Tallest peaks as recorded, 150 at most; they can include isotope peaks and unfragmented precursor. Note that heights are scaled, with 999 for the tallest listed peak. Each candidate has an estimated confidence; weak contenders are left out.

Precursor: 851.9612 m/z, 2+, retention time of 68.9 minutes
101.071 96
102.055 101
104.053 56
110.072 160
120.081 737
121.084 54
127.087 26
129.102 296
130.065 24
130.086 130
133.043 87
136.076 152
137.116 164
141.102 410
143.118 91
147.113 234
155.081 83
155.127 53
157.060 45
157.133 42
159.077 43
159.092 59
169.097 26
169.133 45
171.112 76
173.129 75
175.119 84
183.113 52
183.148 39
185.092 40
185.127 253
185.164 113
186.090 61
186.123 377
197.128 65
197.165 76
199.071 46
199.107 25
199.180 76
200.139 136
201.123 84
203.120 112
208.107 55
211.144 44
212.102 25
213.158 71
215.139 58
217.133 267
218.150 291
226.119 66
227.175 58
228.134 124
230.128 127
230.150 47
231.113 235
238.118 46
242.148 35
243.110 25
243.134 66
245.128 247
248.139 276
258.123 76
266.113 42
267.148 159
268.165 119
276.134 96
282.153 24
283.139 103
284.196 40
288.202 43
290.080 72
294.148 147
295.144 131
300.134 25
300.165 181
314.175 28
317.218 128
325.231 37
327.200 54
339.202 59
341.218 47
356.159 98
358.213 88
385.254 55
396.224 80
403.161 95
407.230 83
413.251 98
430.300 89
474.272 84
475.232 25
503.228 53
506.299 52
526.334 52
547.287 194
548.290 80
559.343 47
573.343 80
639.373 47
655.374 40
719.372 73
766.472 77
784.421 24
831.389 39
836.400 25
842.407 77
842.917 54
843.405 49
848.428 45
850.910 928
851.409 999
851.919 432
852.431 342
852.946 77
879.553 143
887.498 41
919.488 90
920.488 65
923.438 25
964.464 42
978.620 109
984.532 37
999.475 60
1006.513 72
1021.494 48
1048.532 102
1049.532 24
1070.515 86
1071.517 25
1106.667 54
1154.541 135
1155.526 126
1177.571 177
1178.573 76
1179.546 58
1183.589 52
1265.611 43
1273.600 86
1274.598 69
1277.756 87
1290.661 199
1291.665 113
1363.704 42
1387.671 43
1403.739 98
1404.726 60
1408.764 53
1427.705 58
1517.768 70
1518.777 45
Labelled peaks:
y(1) +K	147.113
y(2) +A	218.150
y(3) +V	317.218
y(4) +L	430.300
y(5) +E	559.343
y(6) +C[+57.0215]	719.372
y(8) +SL	919.488
y(9) +E	1048.532
y(10) +E	1177.571
y(11) +L	1290.661
y(12) +I	1403.739
y(13) +N	1517.768
b(1) +[+57.0215]-K	186.123
b(2) +N	300.165
b(3) +I	413.251
b(4) +L	526.334
b(5) +E	655.374
b(6) +E	784.421
b(8) +SL	984.532
b(10) +C[+57.0215]E	1273.600
y(1)-H2O	129.102
y(1)-NH3	130.086
y(2)-H2O	200.139
y(2)-NH3	201.123
b(2)-H2O	282.153
b(2)-NH3	283.139
b(3)-NH3	396.224
a(3)	385.254
int LVA	284.196
int NIL	341.218
int LC[+57.0215]E	403.161
Imm-E	102.055
Imm-C(cam)	133.043
y(8) 13C	920.488
y(9) 13C	1049.532
y(10) 13C	1178.573
b(10) 13C	1274.598
y(11) 13C	1291.665
y(13) 13C	1518.777
Candidate sequences:
1. [+57.0215]-KNILEESLC[+57.0215]ELVAK, tentative
2. K[+57.0215]NILEESLC[+57.0215]ELVAK, doubtful
The doubt is over which residue is modified.
Protein: DNA-dependent protein kinase catalytic subunit (PRKDC, P78527)
Neutral mass: 1701.908 Da

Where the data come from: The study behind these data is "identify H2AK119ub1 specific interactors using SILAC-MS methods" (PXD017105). Organism of origin: Homo sapiens. SILAC-labelled 293T nuclear extract; pull-down with biotinylated H2A or H2AK119ub1 mononucleosomes on streptavidin beads; light and heavy eluates combined, in-gel digested; nano-LC-MS/MS on Easy nLC 1000 with Q Exactive. Conditions of this sample: strain: HEK293T; material: nuclear extract pull-down; extract: mononucleosome pull-down, in-gel digest; bait: H2AK119ub1 mononucleosome and unmodified H2A mononucleosome mixed. Protease: trypsin. Recorded with HCD fragmentation (instrument: Q Exactive).